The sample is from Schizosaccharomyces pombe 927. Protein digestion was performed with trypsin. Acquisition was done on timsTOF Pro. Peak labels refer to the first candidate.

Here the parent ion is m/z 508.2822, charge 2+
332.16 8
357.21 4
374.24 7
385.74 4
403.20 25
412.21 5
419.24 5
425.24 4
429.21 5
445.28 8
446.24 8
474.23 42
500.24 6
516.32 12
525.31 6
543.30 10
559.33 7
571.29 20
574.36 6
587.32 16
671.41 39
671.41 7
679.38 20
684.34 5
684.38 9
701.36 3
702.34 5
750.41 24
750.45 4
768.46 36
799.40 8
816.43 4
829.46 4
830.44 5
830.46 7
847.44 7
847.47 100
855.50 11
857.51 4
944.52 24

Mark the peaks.
y_3 +INK at 374.24 | y_4 +A at 445.28 | y_5 +A at 516.32 | y_6 +Y at 679.38 | y_7 +A at 750.41 | y_8 +P at 847.47 | y_9 +P at 944.52 | b_6 at 571.29 | y_3-NH3 at 357.21 | y_8-NH3 at 830.44 | a_6 at 543.30 | internal PAY at 332.16 | internal PAYA at 403.20 | internal PPAY at 429.21 | internal PAYAA at 474.23 | internal PAYAAI at 587.32

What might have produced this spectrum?
APPAYAAINK - secure

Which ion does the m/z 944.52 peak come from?
The ion y_9 gives the peak at m/z 944.52; it corresponds to the last 9 residues (PPAYAAINK), charge 1+.